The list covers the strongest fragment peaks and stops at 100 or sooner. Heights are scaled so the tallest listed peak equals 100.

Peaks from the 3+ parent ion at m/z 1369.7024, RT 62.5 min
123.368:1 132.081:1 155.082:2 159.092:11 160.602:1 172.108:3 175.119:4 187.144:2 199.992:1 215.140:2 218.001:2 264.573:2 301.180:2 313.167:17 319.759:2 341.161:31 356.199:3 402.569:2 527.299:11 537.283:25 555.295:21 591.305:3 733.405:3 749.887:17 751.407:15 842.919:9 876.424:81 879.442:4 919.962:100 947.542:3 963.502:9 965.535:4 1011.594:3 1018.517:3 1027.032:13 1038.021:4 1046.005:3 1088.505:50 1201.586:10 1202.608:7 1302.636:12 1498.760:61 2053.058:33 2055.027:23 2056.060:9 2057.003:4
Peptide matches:
* QTISC[Carbamidomethyl]PEGLRLVGSEVGDRTLPGWPVTLPDPGMSLTDR (90%)
Modified residues: carbamidomethylation on C5
Matched intensity: 78%
Bonds covered: 10 of 37
Protein's organism: Homo sapiens
Order taken from the database: Q1-S14, E15-R19, T20-L21, P22-G23, W24-V26, P29-D30, P31-M33, S34-D37
Interpreted peaks: 175.119 -> y1 | 591.305 -> y5 | 876.424 -> y8 | 1088.505 -> y10 | 1201.586 -> y11 | 1302.636 -> y12 | 842.919 -> y15++ | 919.962 -> y17++ | 2053.058 -> y19 | 1027.032 -> y19++ | 1498.760 -> b14 | 749.887 -> b14++ | 2055.027 -> b19 | 1018.517 -> y19-NH3++ | 155.082 -> internal PG | 187.144 -> internal TI-CO | 215.140 -> internal TI | 341.161 -> internal PGW | 537.283 -> internal PGWPV | 159.092 -> Imm-W

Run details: The sample was prepared from Homo sapiens. These are HCD spectra.